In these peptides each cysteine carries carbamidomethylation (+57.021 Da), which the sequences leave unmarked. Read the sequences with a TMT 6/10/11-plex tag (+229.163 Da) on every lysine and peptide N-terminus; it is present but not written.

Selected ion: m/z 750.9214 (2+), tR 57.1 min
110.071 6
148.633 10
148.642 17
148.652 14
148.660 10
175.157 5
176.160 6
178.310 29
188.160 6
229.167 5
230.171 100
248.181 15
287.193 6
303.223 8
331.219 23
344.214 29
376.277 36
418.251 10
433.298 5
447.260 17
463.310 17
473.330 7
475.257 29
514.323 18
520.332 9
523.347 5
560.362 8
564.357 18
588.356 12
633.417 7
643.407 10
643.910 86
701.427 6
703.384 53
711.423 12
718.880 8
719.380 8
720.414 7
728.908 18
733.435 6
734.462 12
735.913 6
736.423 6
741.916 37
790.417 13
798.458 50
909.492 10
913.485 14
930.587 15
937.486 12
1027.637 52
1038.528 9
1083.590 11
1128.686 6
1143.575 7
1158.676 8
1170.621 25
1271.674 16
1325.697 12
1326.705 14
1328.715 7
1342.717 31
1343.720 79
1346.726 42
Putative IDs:
- TSGLDSFTSK, 0.99
Modifications: only the fixed ones | Elemental formula: C60[13C]8H111N13[15N]2O22 | Calculated mass: 1499.8237 Da | Mass error: +3.0 ppm | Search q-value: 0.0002
What each peak is: 376.277 -> y1, 463.310 -> y2, 564.357 -> y3, 711.423 -> y4, 798.458 -> y5, 913.485 -> y6, 1083.590 -> y8, 1170.621 -> y9, 331.219 -> b1, 418.251 -> b2, 588.356 -> b4, 703.384 -> b5, 790.417 -> b6, 937.486 -> b7, 1038.528 -> b8, 303.223 -> a1, 560.362 -> a4, 909.492 -> a7, 741.916 -> precursor-H2O++, 230.171 -> intact tag
Probably mixed in: NMPPVTISGK [z=2] - 433.298 -> y2, 475.257 -> b2, 520.332 -> y3, 633.417 -> y4, 734.462 -> y5, 930.587 -> y7, 1027.637 -> y8, 1158.676 -> y9

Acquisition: Species: Arabidopsis thaliana. Seedlings lysed in urea/SDS buffer, FASP digestion, TMT6 labelling, offline pre-fractionation on Ultimate 3000, nano-LC-MS/MS on Orbitrap Fusion Lumos with EASY-nLC; Proteome Discoverer 2.1 and Scaffold Q+. The sample: strain: Col-4; material: seedlings; genotype: wild type; medium: half-strength Murashige and Skoog, 1% sucrose, agar; fraction: 5. The sample was digested using trypsin. Spectra were acquired by HCD fragmentation; the instrument was Orbitrap Fusion Lumos.